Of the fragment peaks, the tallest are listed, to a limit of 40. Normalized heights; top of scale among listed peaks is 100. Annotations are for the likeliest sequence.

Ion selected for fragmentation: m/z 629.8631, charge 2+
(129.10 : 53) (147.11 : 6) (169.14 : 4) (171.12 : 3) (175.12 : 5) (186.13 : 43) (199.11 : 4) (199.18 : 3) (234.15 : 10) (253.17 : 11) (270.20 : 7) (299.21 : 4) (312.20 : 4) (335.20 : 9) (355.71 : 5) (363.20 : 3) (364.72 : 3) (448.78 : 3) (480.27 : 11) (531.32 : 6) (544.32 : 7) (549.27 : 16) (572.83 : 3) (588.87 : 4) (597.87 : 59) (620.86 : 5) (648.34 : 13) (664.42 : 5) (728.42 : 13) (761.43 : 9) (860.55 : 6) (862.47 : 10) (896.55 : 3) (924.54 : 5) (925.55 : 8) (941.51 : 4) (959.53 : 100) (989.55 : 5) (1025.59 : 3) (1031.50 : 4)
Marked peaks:
147.11  y1
234.15  y2
335.20  y3
531.32  y5
989.55  y9
270.20  b2
728.42  b6
364.72  b6 2+
924.54  b8
1025.59  b9
129.10  y1-H2O
925.55  y9-CH4SO
253.17  b2-NH3
664.42  b6-CH4SO
355.71  b6-H2O 2+
860.55  b8-CH4SO
896.55  a8
597.87  precursor-CH4SO 2+
620.86  precursor-H2O 2+
Possible peptides:
#1 IRPLTM(ox)PVTSK | 95%
Modifications: oxidation on M6; Theoretical neutral mass: 1257.7115 Da; Precursor error: +0.1 ppm; Intensity explained: 47%; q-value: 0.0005; Protein: Blanks (blanks, Q9VRL8); Position in protein: 110-120; Protein's organism: Drosophila melanogaster; Residues whose order the peaks leave open: I1-R2, P3-M6, P7-V8
Another precursor seems to contribute: IGKPTLVGETSR/2 at m/z 629.36, with b2 171.12, y1 175.12, b3 299.21, y3 363.20, y5 549.27, y6 648.34, y7 761.43, y8 862.47, y9 959.53

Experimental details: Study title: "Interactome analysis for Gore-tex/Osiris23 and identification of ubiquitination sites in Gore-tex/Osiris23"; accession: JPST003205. The specimen is from Drosophila melanogaster. Experimental condition: strain: Schneider 2 (S2) cells; material: cultured cells; medium: Sf-900II serum-free medium. Protein cleavage by trypsin.